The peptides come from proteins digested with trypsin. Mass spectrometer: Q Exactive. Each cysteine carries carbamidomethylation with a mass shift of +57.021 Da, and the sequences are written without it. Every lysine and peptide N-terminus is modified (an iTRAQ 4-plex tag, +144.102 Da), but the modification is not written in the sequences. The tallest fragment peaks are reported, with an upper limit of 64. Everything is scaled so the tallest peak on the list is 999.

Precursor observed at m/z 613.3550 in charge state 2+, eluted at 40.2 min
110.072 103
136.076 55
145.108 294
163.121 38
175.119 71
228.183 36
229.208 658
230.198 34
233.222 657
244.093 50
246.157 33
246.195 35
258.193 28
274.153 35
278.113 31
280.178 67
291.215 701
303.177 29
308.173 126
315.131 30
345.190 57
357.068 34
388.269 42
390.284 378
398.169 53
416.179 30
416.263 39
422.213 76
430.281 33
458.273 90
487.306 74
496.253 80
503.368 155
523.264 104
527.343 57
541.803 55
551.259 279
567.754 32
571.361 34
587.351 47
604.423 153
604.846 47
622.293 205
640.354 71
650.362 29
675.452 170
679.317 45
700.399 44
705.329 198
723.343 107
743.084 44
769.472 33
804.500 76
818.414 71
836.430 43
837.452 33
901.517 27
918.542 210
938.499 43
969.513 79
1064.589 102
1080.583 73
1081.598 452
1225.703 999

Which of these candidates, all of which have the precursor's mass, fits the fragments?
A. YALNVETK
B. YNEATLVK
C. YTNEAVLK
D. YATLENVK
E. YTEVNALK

Option B. How many b and y ions does each candidate match? 3 for A, 12 for B, 6 for C, 5 for D and 3 for E.

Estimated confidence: confident
Annotated peaks:
- 1225.703: parent
- 291.215: y1
- 390.284: y2
- 145.108: whole tag
- 551.259: b3
- 918.542: y7
- 622.293: b4
- 705.329: b5-H2O
- 675.452: y5
- 503.368: y3
- 308.173: b1
- 723.343: b5
- 523.264: a3
- 804.500: y6
- 422.213: b2
- 818.414: b6-H2O
- 280.178: a1
- 136.076: Y immonium
- 604.846: parent-NH3^2
- 836.430: b6
- 416.179: int NEAT
- 315.131: int NEA
- 901.517: y7-NH3
Likely interfering peptide: EALLEHVK, 2+, precursor 613.87. Ions: b2 345.190, b3 458.273, y3 527.343, b4 571.361, b5 700.399, y5 769.472